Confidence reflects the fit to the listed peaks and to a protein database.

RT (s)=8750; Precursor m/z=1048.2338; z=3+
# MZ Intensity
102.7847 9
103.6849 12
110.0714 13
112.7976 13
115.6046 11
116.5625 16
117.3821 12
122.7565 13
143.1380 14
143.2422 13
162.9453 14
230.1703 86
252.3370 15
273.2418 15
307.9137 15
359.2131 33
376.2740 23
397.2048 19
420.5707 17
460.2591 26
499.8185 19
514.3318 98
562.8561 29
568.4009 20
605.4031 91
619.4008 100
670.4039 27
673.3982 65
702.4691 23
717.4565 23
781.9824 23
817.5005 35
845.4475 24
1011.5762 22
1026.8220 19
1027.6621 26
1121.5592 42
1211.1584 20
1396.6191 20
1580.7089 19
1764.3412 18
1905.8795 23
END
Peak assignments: 673.40 (y6), 845.45 (y8), 1121.56 (y10), 1396.62 (y12), 1905.88 (y17), 359.21 (b1), 460.26 (b2), 670.40 (b4), 1027.66 (b5), 514.33 (b5++), 562.86 (b6++), 619.40 (b7++), 717.46 (b9++), 781.98 (b10++), 817.50 (b11++), 1011.58 (b14++), 568.40 (internal PLK(+229.16)), 230.17 (whole tag)
Peptide call: (+229.16)-ETPLK(+229.16)PIPVEALC(+57.02)DFEGDQGLISR (99%)
PTMs: a TMT 6/10/11-plex tag on the N-terminus, a TMT 6/10/11-plex tag on K5 and carbamidomethylation on C13; Molecular formula: C134[13C]8H230N32[15N]2O43S; Calculated monoisotopic mass: 3141.6786 Da; Share of listed intensity explained: 61%; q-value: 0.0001; Protein: Periplakin (PPL, A0ABI7WEE3); Precursor neutral mass: 3141.680 Da

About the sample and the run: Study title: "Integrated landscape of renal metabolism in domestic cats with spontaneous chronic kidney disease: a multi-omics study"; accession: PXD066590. The sample derives from Felis catus. Experimental condition: material: kidney medulla. Enzyme used for proteolysis: trypsin. The mass spectrometer was Orbitrap Fusion Lumos.